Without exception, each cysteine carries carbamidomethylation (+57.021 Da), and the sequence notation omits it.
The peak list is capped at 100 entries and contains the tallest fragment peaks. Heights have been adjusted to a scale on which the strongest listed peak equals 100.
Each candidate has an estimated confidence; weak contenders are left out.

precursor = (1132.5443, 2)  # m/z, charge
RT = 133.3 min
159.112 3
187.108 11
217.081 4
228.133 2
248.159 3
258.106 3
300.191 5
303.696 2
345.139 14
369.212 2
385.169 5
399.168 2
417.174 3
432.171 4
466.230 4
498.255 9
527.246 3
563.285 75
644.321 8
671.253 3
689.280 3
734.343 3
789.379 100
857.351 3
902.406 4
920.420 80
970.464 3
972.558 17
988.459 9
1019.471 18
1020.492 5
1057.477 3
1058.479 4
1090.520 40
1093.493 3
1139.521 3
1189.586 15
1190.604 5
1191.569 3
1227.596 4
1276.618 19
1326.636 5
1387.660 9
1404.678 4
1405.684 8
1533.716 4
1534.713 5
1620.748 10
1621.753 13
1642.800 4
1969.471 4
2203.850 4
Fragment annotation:
| m/z | ion |
|---|---|
| 248.159 | y2 |
| 466.230 | y4 |
| 563.285 | y5 |
| 789.379 | y7 |
| 920.420 | y8 |
| 1019.471 | y9 |
| 1090.520 | y10 |
| 1189.586 | y11 |
| 1276.618 | y12 |
| 1404.678 | y13 |
| 1533.716 | y14 |
| 1620.748 | y15 |
| 187.108 | b2 |
| 300.191 | b3 |
| 644.321 | b6 |
| 988.459 | b9 |
| 902.406 | y8-18 |
| 1387.660 | y13-17 |
| 369.212 | b4-18 |
| 498.255 | b5-18 |
| 1057.477 | b10-18 |
| 1227.596 | b12-18 |
| 1326.636 | b13-18 |
| 159.112 | a2 |
| 217.081 | internal-SE |
| 258.106 | internal-EQ |
| 345.139 | internal-SEQ |
| 432.171 | internal-SEQS |
| 1058.479 | b10-18 isotope |
| 1534.713 | y14 isotope |
| 1621.753 | y15 isotope |
Best hit: SVISEQSEQSVAVMPEPSMTK, 99%
Calculated monoisotopic mass: 2263.0712 Da | Error: +1.3 ppm | Intensity explained: 85% | Protein: Protein SON (SON, P18583) | Organism: Homo sapiens | Observed mass: 2263.074 Da

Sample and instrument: Sample origin: Homo sapiens. Conditions of this sample: strain: K562; treatment: none (nuclear proteome); extract: nuclear extract, FASP digest; method: label-free, UPS2 spike-in. Precursors were fragmented using HCD.